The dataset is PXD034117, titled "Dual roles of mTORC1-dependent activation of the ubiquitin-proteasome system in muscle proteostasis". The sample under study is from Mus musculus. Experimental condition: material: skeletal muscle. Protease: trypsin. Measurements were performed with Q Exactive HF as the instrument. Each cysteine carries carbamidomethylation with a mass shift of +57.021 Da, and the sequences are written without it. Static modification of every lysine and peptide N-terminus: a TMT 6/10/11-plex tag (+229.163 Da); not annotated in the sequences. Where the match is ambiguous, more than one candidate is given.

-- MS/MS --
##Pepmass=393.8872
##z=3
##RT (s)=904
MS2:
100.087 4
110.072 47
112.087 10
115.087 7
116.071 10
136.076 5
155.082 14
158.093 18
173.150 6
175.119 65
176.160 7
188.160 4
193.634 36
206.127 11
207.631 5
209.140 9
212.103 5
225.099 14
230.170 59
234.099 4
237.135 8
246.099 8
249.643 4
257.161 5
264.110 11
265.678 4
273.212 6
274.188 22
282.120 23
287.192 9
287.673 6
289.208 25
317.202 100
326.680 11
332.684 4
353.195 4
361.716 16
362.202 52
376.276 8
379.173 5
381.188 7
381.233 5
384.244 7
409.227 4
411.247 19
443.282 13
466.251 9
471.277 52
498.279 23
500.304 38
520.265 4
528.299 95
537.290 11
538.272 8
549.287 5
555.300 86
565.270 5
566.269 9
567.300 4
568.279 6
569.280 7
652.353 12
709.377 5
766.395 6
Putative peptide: SPGGPGSHVR
ID confidence: almost certain, 99%
PTMs: only the fixed ones
Monoisotopic mass: 1178.6359 Da
Matched intensity: 76%
Cleavages seen: 9 of 9
From protein: Tripartite motif-containing protein 3 (Trim3, Q9R1R2)
Organism: Mus musculus
Residues whose order the peaks leave open: none
Peak annotations:
mz,ion
175.12,y1
274.19,y2
411.25,y3
206.13,y3 2+
498.28,y4
249.64,y4 2+
555.30,y5
652.35,y6
326.68,y6 2+
709.38,y7
766.40,y8
317.20,b1
471.28,b3
528.30,b4
158.09,y1-NH3
257.16,y2-NH3
537.29,y5-H2O
538.27,y5-NH3
289.21,a1
443.28,a3
500.30,a4
155.08,PG internal
209.14,HV-CO internal
212.10,PGG internal
225.10,SH internal
237.14,HV internal
264.11,GSH-H2O internal
282.12,GSH internal
379.17,PGSH internal
381.19,GSHV internal
110.07,H immonium
112.09,R-NH3 immonium
230.17,tag ion